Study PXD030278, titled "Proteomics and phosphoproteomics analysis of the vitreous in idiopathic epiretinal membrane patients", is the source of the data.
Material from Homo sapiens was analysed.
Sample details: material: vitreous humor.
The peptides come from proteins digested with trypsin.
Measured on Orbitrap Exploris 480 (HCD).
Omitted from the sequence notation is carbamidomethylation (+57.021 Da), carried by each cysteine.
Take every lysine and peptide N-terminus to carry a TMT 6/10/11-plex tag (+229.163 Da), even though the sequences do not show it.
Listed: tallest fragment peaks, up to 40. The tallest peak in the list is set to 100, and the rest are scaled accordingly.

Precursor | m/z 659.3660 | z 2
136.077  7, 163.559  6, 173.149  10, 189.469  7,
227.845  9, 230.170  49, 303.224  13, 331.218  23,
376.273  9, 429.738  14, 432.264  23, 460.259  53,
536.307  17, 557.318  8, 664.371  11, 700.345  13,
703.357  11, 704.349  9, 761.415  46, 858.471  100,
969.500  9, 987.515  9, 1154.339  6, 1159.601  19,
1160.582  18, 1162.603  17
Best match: TEPPQCK (confidence 99%)
Mods: only the fixed ones
Molecular formula: C51[13C]8H98N12[15N]2O17S
Share of listed intensity explained: 74%
Bond coverage: 6 of 6
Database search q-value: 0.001
Peptide ends: one end was not made by the enzyme
Annotated peaks:
376.273: y1
536.307: y2
664.371: y3
761.415: y4
858.471: y5
429.738: y5++
987.515: y6
331.218: b1
460.259: b2
557.318: b3
969.500: y6-H2O
303.224: a1
432.264: a2
230.170: cleaved tag